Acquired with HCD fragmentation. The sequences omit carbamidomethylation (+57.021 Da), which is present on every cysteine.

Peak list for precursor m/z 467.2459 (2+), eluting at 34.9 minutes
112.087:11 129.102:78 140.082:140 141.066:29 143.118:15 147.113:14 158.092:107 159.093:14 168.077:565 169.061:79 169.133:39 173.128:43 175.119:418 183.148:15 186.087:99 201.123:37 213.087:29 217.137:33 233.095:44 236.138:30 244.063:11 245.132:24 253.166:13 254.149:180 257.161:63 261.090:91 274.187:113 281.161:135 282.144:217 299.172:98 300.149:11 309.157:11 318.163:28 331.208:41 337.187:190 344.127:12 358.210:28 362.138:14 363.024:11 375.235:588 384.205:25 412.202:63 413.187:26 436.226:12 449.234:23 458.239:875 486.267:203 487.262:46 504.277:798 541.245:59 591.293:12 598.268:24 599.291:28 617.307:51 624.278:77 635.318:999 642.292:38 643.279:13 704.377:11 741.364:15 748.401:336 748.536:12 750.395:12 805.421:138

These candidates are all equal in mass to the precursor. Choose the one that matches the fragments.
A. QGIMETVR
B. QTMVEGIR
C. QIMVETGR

Option A. b and y ions that find a matching peak: 10 for A, 3 for B and 2 for C.

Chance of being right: 0.99
Fragment assignments: y5 (635.318); precursor-H2O(2+) (458.239); y4 (504.277); y3 (375.235); b2-H2O (168.077); y1 (175.119); y6 (748.401); b3-NH3 (282.144); y4-H2O (486.267); y7 (805.421); b3-H2O (281.161); y2 (274.187); a2 (158.092); b2 (186.087); b3 (299.172); int ME (261.090); b2-NH3 (169.061); y2-NH3 (257.161); b4-H2O (412.202); b5-H2O (541.245); y5-H2O (617.307); int ME-CO (233.095); int TV-CO (173.128); b6-H2O (642.292); int TV (201.123); int IM-CO (217.137); y3-NH3 (358.210); y5(2+) (318.163); b4-NH3 (413.187); int IM (245.132); b7-H2O (741.364); int MET (362.138); b6-NH3 (643.279); int MET-H2O (344.127); y5-H2O(2+) (309.157); immonium R-NH3 (112.087)